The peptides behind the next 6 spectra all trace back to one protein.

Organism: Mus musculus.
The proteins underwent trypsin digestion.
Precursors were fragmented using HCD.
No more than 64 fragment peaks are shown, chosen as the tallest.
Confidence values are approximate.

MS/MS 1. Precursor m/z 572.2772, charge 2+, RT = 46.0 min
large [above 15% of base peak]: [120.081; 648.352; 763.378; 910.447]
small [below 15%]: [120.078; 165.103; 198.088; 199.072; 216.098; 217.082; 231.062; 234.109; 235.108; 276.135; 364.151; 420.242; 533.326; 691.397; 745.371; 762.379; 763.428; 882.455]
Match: [TMTpro]-DLDDFQS
Estimated probability: 0.98
Competing matches: none found
Fragment annotation:
F immonium 120.081
y2-H2O 216.098
y2-NH3 217.082
int. DD 231.062
y2 234.109
int. FQ 276.135
y3-NH3 364.151
b1 420.242
b2 533.326
b3 648.352
b4-H2O 745.371
b4 763.378
a5 882.455
b5 910.447

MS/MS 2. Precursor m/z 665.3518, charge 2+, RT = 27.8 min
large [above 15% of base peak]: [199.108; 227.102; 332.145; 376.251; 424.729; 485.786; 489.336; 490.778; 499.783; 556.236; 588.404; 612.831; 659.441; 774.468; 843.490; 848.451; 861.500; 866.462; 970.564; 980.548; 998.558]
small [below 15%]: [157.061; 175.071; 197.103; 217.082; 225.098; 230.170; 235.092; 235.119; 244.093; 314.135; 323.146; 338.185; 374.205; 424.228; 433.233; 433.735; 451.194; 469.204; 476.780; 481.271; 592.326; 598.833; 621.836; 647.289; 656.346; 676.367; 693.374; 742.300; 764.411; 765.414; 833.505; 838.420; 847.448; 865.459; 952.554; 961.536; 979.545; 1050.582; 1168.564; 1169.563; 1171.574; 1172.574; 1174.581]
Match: [TMTpro]-ALVADSHPES
Estimated probability: 0.99
Competing matches: none found
Fragment annotation:
int. SH-CO 197.103
int. PE-CO 199.108
y2-H2O 217.082
int. SH 225.098
int. PE 227.102
y2 235.092
int. HP 235.119
y3-H2O 314.135
y3 332.145
b1 376.251
y4-H2O 451.194
y4 469.204
b2 489.336
b7-H2O 2+ 490.778
b7 2+ 499.783
y5 556.236
b3 588.404
b9 2+ 612.831
prec-H2O 2+ 656.346
b4 659.441
y7 742.300
b5 774.468
a6 833.505
b6-H2O 843.490
b6 861.500
a7 970.564
b7-H2O 980.548
b7 998.558

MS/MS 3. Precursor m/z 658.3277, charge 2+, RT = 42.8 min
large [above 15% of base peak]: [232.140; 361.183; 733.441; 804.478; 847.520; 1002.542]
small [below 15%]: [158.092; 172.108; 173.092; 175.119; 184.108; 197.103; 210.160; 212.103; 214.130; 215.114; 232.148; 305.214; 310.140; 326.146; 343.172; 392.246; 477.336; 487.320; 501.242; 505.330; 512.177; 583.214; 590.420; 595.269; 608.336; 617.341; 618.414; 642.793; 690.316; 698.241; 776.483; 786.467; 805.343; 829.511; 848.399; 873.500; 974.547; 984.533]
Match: [TMTpro]-SLLDAC[Trioxidation]EGR
Estimated probability: 0.90
Competing matches: none found
Fragment annotation:
y1-NH3 158.092
y1 175.119
y2-H2O 214.130
y2-NH3 215.114
y2 232.140
intact tag 305.214
y3-H2O 343.172
y3 361.183
b1 392.246
a2 477.336
b2-H2O 487.320
b2 505.330
y4 512.177
y5 583.214
a3 590.420
b3 618.414
y6 698.241
b4 733.441
a5 776.483
b5-H2O 786.467
b5 804.478

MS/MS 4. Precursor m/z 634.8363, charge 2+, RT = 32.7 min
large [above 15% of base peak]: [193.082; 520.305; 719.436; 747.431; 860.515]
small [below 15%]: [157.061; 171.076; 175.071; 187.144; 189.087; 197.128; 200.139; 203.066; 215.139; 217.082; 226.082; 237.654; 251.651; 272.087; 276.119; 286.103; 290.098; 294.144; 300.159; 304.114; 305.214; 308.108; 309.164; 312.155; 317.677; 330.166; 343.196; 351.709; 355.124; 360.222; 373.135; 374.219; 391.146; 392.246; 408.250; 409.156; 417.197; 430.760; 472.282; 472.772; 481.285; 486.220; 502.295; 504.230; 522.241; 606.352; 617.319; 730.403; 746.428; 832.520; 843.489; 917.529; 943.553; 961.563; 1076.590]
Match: [TMTpro]-SQNIITDSS
Estimated probability: 0.99
Competing matches: none found
Fragment annotation:
y2-H2O 175.071
int. IT-CO 187.144
int. TD-CO 189.087
y2 193.082
int. IT-H2O 197.128
int. DS 203.066
int. IT 215.139
int. TD 217.082
int. TDS-H2O 286.103
y3-H2O 290.098
int. TDS 304.114
intact tag 305.214
y3 308.108
int. ITD-H2O 312.155
int. ITD 330.166
y4-H2O 391.146
b1 392.246
y4 409.156
int. ITDS 417.197
b2-H2O 502.295
y5-H2O 504.230
b2 520.305
y5 522.241
a3 606.352
b3-NH3 617.319
a4 719.436
b4-NH3 730.403
b4 747.431
a5 832.520
b5-NH3 843.489
b5 860.515
b6-H2O 943.553
b6 961.563
b7 1076.590

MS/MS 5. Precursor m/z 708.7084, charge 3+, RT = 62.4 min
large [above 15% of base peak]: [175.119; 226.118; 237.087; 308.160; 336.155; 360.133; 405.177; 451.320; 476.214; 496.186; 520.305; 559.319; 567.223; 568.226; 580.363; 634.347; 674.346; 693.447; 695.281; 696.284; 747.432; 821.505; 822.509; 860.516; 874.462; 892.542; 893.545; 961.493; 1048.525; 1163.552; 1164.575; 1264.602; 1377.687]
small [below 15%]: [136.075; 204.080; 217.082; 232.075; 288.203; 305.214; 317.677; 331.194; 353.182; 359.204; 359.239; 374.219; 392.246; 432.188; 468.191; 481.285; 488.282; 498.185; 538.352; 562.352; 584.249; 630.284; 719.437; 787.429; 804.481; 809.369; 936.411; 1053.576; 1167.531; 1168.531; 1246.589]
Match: [TMTpro]-SQNIITDSSSLN[Deamidated]AEAIR
Estimated probability: 0.99
Competing matches: none found
Fragment annotation:
y1 175.119
y2 288.203
intact tag 305.214
y3 359.239
b1 392.246
y4 488.282
b2 520.305
y5 559.319
b3 634.347
y6 674.346
a4 719.437
b4 747.432
y7 787.429
b5 860.516
y8 874.462
y9 961.493
y10 1048.525
y11 1163.552
y12-H2O 1246.589
y12 1264.602
y13 1377.687

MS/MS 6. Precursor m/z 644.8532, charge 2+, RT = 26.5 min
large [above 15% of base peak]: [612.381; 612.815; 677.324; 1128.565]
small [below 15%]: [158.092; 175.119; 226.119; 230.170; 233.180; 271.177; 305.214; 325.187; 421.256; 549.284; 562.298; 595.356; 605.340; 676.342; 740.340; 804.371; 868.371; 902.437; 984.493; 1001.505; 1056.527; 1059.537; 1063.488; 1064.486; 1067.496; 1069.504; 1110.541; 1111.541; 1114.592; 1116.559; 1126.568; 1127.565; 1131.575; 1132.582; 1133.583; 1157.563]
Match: [TMTpro]-PC[Carbamidomethyl]DPQVIR
Estimated probability: 0.98
Competing matches: none found
Fragment annotation:
y1-NH3 158.092
y1 175.119
int. PQ 226.119
y2-NH3 271.177
intact tag 305.214
int. PQV 325.187
b2 562.298
y5-NH3 595.356
y5 612.381
b3 677.324
b5 902.437
b6 1001.505
b7 1114.592

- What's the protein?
  Spectrin beta chain, non-erythrocytic 1 (Sptbn1, Q62261).